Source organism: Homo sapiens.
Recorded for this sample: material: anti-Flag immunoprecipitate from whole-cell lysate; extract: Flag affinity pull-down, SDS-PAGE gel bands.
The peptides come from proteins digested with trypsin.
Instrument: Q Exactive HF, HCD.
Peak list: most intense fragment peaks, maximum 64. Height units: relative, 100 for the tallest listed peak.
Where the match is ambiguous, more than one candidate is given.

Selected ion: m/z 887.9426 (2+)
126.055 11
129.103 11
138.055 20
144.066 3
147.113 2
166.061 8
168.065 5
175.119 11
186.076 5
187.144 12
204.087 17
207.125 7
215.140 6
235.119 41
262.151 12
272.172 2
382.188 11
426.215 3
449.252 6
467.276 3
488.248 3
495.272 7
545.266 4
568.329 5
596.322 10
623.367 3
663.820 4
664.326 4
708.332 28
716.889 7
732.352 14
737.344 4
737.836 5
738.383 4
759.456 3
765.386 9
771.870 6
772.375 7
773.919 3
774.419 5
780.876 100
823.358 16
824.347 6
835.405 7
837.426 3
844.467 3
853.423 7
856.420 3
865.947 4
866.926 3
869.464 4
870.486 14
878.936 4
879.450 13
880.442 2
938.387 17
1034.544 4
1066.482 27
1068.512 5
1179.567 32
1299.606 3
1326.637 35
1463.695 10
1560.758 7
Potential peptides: {"TLPHFIKDDYGPESR": 0.99}
PTMs: none | Elemental formula: C80H119N21O25 | Calculated mass: 1773.8686 Da | Precursor error: +1.2 ppm | Explained intensity: 69% | Backbone bonds with an ion: 13 of 14 | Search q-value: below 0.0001 | Protein: DNA-directed RNA polymerase II subunit RPB1 (POLR2A, P24928) | Position in protein: 806-820 | Neutral mass: 1773.871 Da | Stretches of unproven order: P12-E13
Peak identities:
m/z 175.119: y1 +R
m/z 262.151: y2 +S
m/z 488.248: y4 +PE
m/z 545.266: y5 +G
m/z 708.332: y6 +Y
m/z 823.358: y7 +D
m/z 938.387: y8 +D
m/z 1066.482: y9 +K
m/z 1179.567: y10 +I
m/z 1326.637: y11 +F
m/z 663.820: y11^2
m/z 1463.695: y12 +H
m/z 732.352: y12^2
m/z 1560.758: y13 +P
m/z 780.876: y13^2
m/z 837.426: y14^2 +L
m/z 215.140: b2 +TL
m/z 449.252: b4 +PH
m/z 596.322: b5 +F
m/z 771.870: y13-18^2
m/z 187.144: a2
m/z 568.329: a5
m/z 878.936: prec-18^2
m/z 207.125: int. PH-28
m/z 235.119: int. PH
m/z 382.188: int. PHF
m/z 495.272: int. LPHF
m/z 623.367: int. PHFIK
m/z 664.326: y11^2 M+1
m/z 772.375: y13-18^2 M+1